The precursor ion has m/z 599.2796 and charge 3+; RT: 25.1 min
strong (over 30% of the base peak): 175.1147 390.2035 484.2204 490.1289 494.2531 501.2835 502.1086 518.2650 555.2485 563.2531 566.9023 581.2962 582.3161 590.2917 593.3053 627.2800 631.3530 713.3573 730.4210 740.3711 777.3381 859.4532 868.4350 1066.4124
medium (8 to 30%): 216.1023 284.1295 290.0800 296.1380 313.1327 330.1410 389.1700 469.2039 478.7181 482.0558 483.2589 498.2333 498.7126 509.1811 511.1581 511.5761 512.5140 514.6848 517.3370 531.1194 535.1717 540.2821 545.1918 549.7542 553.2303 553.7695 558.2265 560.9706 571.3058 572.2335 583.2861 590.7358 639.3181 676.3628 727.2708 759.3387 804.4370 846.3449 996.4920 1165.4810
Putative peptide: HPVC(+57.02)PADC(+57.02)EVLQSQR
Conf.: high
Elemental formula: C73H118N24O25S2
Monoisotopic mass: 1794.8141 Da
Mass error: +1.6 ppm
Intensity explained: 27%
Cleavages seen: 7 of 14
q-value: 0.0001
Protein match: Uncharacterized protein (TGME49_292950, A0A125YMU5)
Position in protein: 112-126
Neutral mass: 1794.817 Da
Labelled peaks: y5 (631.3530), y4 (518.2650), y6 (730.4210), b9 (1066.4124), b7 (777.3381), y3 (390.2035), y7 (859.4532), b5 2+ (296.1380), b7 2+ (389.1700), b7-H2O (759.3387), b10 (1165.4810)

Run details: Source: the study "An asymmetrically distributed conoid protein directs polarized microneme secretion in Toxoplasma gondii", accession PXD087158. The material is from Toxoplasma gondii ME49. The sample: extract: streptavidin enrichment of biotinylated proteins, in-gel tryptic digest. Proteolytic enzyme: trypsin.